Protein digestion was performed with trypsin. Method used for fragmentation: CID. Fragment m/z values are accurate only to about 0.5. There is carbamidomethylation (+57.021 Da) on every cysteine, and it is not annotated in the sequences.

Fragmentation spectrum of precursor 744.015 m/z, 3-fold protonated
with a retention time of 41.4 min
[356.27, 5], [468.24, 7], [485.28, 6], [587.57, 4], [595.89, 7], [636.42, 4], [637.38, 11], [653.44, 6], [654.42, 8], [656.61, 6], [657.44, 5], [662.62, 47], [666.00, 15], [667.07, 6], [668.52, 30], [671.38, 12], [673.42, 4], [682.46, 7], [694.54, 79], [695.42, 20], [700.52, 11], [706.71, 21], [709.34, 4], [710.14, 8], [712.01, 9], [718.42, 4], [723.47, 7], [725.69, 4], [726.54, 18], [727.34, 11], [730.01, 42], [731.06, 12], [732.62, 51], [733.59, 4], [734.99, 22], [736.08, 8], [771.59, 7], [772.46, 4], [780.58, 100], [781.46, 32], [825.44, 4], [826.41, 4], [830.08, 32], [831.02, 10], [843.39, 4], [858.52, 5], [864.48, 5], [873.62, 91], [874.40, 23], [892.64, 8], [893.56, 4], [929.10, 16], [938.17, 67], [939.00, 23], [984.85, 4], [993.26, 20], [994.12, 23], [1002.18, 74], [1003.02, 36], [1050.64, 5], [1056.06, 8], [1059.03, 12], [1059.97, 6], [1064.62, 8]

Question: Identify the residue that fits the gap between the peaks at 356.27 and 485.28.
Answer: The gap comes to 129.01. The residue that fits is glutamate (E), residue mass 129.04.

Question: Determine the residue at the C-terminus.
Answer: Arginine [R].

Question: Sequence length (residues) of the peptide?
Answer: Its length is 21 residues.

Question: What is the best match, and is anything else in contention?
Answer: LNQESVTAGGTSNIEHDNSTR
Confidence in the match: very high, 99%

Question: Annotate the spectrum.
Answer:
m/z 356.27: b3
m/z 468.24: b4-17
m/z 485.28: b4
m/z 637.38: y11^2
m/z 666.00: y12^2
m/z 668.52: y19^3
m/z 671.38: b6
m/z 694.54: y13^2
m/z 706.71: y20^3
m/z 730.01: y14^2
m/z 780.58: y15^2
m/z 825.44: b8-18
m/z 826.41: b8-17
m/z 830.08: y16^2
m/z 843.39: b8
m/z 858.52: y7
m/z 873.62: y17^2
m/z 929.10: y18-18^2
m/z 938.17: y18^2
m/z 1002.18: y19^2
m/z 1059.03: y20^2

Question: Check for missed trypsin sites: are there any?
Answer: Count: 0.

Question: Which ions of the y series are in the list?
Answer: y7, y11, y12, y13, y14, y15, y16, y17, y18, y19 and y20.

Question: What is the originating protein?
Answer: Proline dehydrogenase (A0A8W8JPY7), residues 43 to 63.